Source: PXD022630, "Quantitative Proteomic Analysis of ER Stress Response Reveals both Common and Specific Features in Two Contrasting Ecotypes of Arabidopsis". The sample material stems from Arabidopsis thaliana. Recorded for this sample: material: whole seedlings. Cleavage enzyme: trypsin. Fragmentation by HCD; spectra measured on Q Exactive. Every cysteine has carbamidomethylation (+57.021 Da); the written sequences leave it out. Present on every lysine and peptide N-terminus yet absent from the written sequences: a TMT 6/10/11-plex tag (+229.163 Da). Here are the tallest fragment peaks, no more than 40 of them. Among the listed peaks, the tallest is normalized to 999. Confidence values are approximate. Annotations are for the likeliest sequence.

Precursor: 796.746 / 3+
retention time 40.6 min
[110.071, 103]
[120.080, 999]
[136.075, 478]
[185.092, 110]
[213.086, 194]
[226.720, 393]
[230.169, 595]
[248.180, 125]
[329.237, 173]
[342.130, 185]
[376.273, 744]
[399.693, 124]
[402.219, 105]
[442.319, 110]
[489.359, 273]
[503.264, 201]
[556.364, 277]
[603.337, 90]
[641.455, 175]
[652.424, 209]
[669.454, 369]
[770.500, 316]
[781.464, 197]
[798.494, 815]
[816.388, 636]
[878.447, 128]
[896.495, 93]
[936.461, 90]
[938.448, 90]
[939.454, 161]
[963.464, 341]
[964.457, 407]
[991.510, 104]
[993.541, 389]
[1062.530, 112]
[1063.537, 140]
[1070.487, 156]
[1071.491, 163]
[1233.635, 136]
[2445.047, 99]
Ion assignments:
  376.27 y1
  489.36 y2
  652.42 y3
  781.46 y4
  896.50 y5
  993.54 y6
  402.22 b2
  503.26 b3
  816.39 b6
  963.46 b7
  1062.53 b8
  185.09 int PS
  213.09 int PD
  342.13 int PDE
  120.08 immonium F
  136.08 immonium Y
  230.17 whole tag
  964.46 b7+i
  1063.54 b8+i
Proposed peptide: GDTPSEFVLGYPDEYIK 0.99
PTMs: only the fixed ones
Chemical formula: C105[13C]8H168N20[15N]2O34
Theoretical neutral mass: 2387.2302 Da
Intensity explained: 60%
Backbone bonds with an ion: 11 of 16
Neutral mass: 2387.216 Da